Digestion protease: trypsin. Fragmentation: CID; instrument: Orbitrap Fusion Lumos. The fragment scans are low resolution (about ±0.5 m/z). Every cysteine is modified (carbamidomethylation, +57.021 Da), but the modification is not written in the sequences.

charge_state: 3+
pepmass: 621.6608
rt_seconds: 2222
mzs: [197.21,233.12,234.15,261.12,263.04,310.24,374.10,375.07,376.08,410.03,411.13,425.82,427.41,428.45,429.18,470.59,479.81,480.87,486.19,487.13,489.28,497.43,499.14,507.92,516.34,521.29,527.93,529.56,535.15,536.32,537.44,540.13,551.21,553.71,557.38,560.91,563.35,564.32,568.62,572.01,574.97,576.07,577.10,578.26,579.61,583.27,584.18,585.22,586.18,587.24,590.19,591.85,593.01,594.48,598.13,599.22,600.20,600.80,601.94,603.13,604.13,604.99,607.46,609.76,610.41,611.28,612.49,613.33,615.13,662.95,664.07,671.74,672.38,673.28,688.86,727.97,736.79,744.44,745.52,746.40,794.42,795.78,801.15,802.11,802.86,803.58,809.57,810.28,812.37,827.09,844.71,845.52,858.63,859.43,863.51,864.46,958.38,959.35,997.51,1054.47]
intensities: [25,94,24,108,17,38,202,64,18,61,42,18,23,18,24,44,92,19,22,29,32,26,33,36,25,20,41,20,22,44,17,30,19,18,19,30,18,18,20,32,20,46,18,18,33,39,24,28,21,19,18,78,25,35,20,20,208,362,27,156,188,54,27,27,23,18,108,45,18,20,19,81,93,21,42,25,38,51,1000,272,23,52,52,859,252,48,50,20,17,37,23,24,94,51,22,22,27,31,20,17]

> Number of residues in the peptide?
A total of 16 residues.

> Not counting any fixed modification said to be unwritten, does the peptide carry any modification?
Yes - oxidation on M1.

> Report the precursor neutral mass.
1861.961 Da, the result of (m/z minus 1.00728) times 3.

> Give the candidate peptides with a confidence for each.
* M[Oxidation]LIFCQGGPGHLYLLK - 99%

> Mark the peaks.
  233.12 a2
  261.12 b2
  374.10 b3
  375.07 b3 isotope
  521.29 b4
  527.93 y10++
  536.32 y4
  537.44 y4 isotope
  591.85 y11++
  671.74 y12++
  745.52 y13++
  802.11 y14++
  858.63 y15++

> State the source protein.
NMDA receptor synaptonuclear signaling and neuronal migration factor (NSMF, Q6X4W1), residues 407 to 422.

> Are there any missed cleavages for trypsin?
None were missed.